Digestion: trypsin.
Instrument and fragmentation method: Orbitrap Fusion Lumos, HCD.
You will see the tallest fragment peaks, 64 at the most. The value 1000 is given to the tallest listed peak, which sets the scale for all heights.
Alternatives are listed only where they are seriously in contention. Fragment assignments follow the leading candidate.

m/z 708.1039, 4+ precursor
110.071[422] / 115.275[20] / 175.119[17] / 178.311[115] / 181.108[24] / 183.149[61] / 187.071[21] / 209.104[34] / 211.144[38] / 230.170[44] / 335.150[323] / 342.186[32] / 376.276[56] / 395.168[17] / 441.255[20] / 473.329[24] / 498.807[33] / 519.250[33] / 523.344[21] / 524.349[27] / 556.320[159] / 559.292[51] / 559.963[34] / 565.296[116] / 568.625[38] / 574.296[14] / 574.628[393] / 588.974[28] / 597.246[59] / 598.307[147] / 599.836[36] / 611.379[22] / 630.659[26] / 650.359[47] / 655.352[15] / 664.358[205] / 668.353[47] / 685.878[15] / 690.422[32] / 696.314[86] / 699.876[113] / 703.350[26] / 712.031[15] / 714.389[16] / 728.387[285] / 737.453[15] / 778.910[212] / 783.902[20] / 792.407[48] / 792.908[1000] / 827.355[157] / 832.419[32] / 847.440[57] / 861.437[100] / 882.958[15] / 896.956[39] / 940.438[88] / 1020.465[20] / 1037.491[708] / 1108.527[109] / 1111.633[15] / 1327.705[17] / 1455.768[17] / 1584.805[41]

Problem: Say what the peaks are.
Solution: [(175.119, "y1+ +R"), (335.150, "y2+ +C(+57.02)"), (597.246, "y4+ +FD"), (696.314, "y5+ +V"), (827.355, "y6+ +M"), (940.438, "y7+ +L"), (1037.491, "y8+ +P"), (519.250, "y8++"), (1108.527, "y9+ +A"), (498.807, "b7++"), (1111.633, "b8+ +D"), (556.320, "b8++"), (599.836, "b9++ +S"), (1327.705, "b10+ +E"), (664.358, "b10++"), (699.876, "b11++ +A"), (1455.768, "b12+ +G"), (728.387, "b12++"), (1584.805, "b13+ +E"), (792.908, "b13++"), (861.437, "b14++ +H"), (574.628, "b14+++"), (896.956, "b15++ +A"), (598.307, "b15+++"), (630.659, "b16+++ +P"), (668.353, "b17+++ +L"), (712.031, "b18+++ +M"), (832.419, "b21+++ +VFD"), (1020.465, "y8-NH3+"), (737.453, "b5-NH3+"), (655.352, "b10-H2O++"), (783.902, "b13-H2O++"), (181.108, "internal HA-CO"), (183.149, "internal PL-CO"), (187.071, "internal GE"), (209.104, "internal HA"), (211.144, "internal PL"), (342.186, "internal PLM"), (395.168, "internal AGEH"), (441.255, "internal PLMV"), (703.350, "internal PLMVFD"), (110.071, "imm(H)"), (230.170, "whole tag")]

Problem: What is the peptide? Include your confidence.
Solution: (+229.16)-GRPLTLEDSEAGEHAPLMVFDC(+57.02)R
Certainty: confident

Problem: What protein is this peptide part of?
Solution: Uncharacterized protein AT4g32930 (At4g32930, O82636), residues 101 to 123.

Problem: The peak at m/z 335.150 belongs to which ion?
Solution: m/z 335.150 is due to y2+, that is, the last 2 residues (CR), charge 1+.

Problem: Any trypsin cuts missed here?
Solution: Missed sites: 0.

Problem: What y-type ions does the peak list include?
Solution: y1, y2, y4, y5, y6, y7, y8 and y9.